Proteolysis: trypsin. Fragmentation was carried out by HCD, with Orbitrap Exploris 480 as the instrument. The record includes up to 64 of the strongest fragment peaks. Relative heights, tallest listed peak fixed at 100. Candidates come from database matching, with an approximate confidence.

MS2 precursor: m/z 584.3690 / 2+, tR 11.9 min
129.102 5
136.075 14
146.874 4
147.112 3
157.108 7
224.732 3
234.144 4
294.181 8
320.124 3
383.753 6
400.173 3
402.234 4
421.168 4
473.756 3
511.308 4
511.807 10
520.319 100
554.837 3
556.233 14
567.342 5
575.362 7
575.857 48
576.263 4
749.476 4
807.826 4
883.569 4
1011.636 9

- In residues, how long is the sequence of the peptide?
  10 residues.

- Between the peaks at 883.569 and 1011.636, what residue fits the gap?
  Gap: 128.067 | Match: glutamine (Q) | Residue mass: 128.059

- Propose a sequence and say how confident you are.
  RQVLIRPASK
How sure: 99%

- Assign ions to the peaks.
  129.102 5 y1-H2O
136.075 14 unassigned
146.874 4 unassigned
147.112 3 y1
157.108 7 unassigned
224.732 3 unassigned
234.144 4 y2
294.181 8 unassigned
320.124 3 unassigned
383.753 6 b6(2+)
400.173 3 unassigned
402.234 4 y4
421.168 4 unassigned
473.756 3 unassigned
511.308 4 b9(2+)
511.807 10 unassigned
520.319 100 unassigned
554.837 3 unassigned
556.233 14 unassigned
567.342 5 unassigned
575.362 7 p-H2O(2+)
575.857 48 p-NH3(2+)
576.263 4 unassigned
749.476 4 b6-NH3
807.826 4 unassigned
883.569 4 y8
1011.636 9 y9

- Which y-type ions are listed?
  y1, y2, y4, y8 and y9.

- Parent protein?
  Ribosomal Protein, Small subunit (rps-15a, O17218), residues 23 to 32; number of other genes with the same peptide: 1.

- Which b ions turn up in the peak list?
  b6 and b9.

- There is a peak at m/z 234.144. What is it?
  Peak m/z 234.144 -> y2: the last 2 residues (SK), charge 1+.